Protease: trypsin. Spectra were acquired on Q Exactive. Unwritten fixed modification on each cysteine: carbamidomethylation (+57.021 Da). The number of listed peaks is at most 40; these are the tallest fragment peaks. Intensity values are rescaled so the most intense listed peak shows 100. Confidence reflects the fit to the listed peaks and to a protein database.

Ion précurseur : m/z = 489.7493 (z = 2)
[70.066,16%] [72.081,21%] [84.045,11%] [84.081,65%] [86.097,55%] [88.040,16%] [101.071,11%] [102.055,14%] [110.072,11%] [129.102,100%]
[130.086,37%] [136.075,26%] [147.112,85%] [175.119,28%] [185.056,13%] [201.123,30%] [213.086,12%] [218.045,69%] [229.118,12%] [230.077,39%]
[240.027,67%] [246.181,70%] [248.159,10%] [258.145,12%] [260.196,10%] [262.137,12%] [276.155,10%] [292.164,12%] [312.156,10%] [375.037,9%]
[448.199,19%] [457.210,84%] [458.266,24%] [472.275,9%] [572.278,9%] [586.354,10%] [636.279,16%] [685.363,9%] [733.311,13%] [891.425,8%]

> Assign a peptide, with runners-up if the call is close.
DNYKPDVK
Est. probability: 99%
Also possible: -

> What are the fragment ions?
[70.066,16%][Imm-P] [72.081,21%][Imm-V] [84.045,11%][none] [84.081,65%][Imm-K-NH3] [86.097,55%][none] [88.040,16%][a(1)] [101.071,11%][none] [102.055,14%][none] [110.072,11%][none] [129.102,100%][y(1)-H2O]
[130.086,37%][y(1)-NH3] [136.075,26%][Imm-Y] [147.112,85%][y(1)] [175.119,28%][none] [185.056,13%][none] [201.123,30%][none] [213.086,12%][none] [218.045,69%][none] [229.118,12%][none] [230.077,39%][b(2)]
[240.027,67%][none] [246.181,70%][y(2)] [248.159,10%][none] [258.145,12%][none] [260.196,10%][none] [262.137,12%][none] [276.155,10%][none] [292.164,12%][none] [312.156,10%][PDV internal] [375.037,9%][none]
[448.199,19%][none] [457.210,84%][none] [458.266,24%][none] [472.275,9%][none] [572.278,9%][none] [586.354,10%][y(5)] [636.279,16%][none] [685.363,9%][none] [733.311,13%][b(6)] [891.425,8%][none]